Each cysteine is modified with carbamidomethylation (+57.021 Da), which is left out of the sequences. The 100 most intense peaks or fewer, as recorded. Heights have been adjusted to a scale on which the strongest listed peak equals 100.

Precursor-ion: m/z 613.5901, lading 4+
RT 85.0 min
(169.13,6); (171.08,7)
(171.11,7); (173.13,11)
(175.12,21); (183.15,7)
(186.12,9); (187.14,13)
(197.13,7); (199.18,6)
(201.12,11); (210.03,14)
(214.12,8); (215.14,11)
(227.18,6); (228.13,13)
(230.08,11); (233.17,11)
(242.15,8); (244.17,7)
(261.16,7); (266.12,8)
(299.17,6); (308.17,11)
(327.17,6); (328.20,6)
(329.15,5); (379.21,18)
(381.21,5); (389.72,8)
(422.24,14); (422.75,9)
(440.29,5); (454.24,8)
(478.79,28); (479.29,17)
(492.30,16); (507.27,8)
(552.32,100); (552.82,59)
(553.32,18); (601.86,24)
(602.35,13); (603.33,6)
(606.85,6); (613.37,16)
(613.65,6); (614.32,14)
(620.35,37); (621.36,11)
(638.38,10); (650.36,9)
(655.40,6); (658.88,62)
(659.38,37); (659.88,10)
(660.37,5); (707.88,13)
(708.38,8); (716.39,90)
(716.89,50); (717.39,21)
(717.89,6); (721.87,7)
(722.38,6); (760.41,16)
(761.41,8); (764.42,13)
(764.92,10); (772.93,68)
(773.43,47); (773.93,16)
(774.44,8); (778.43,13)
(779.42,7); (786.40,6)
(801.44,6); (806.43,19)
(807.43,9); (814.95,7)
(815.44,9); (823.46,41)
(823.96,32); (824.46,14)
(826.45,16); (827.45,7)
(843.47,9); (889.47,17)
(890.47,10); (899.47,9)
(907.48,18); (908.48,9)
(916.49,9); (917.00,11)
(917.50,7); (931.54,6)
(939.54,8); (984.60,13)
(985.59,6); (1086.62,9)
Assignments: 175.12 y1, 655.40 y5, 328.20 y5^2+, 843.47 y7, 422.24 y7^2+, 478.79 y8^2+, 552.32 y9^2+, 601.86 y10^2+, 658.88 y11^2+, 716.39 y12^2+, 772.93 y13^2+, 823.46 y14^2+, 916.49 y15^2+, 171.11 b2, 308.17 b3, 379.21 b4, 492.30 b5, 620.35 b6, 806.43 b7, 907.48 b8, 454.24 b8^2+, 638.38 y5-NH3, 826.45 y7-NH3, 939.54 y8-NH3, 650.36 y11-NH3^2+, 707.88 y12-NH3^2+, 764.42 y13-NH3^2+, 814.95 y14-NH3^2+, 603.33 b6-NH3, 889.47 b8-H2O, 173.13 internal-LS-CO, 186.12 internal-NV-CO, 187.14 internal-TL-CO, 197.13 internal-TL-H2O, 201.12 internal-LS, 214.12 internal-NV, 215.14 internal-TL, 228.13 internal-NL, 230.08 internal-DN, 233.17 internal-FL-CO, 242.15 internal-LQ, 261.16 internal-FL, 266.12 internal-GHA, 329.15 internal-DNV, 422.75 y7^2+ 13C, 479.29 y8^2+ 13C, 552.82 y9^2+ 13C, 553.32 y9^2+ 13C2, 602.35 y10^2+ 13C, 621.36 b6 13C, 659.38 y11^2+ 13C, 659.88 y11^2+ 13C2, 708.38 y12-NH3^2+ 13C, 716.89 y12^2+ 13C, 717.39 y12^2+ 13C2, 717.89 y12^2+ 13C3, 764.92 y13-NH3^2+ 13C, 773.43 y13^2+ 13C, 773.93 y13^2+ 13C2, 774.44 y13^2+ 13C3, 807.43 b7 13C, 823.96 y14^2+ 13C, 824.46 y14^2+ 13C2, 827.45 y7-NH3 13C, 890.47 b8-H2O 13C, 908.48 b8 13C
Possible identities:
* IGHALQWTLDNVFLSTPNLRR (confidence 0.99)
PTMs: none | Chemical formula: C111H175N33O30 | Precursor mass error: +5.3 ppm | Taxon: Homo sapiens

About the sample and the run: Sample species: Homo sapiens. Sample details: material: lung tissue; clinical group: adjacent non-malignant lung tissue; method: nanoLC-MS/MS, Q Exactive Plus, data-dependent, label-free. The data were collected using HCD fragmentation.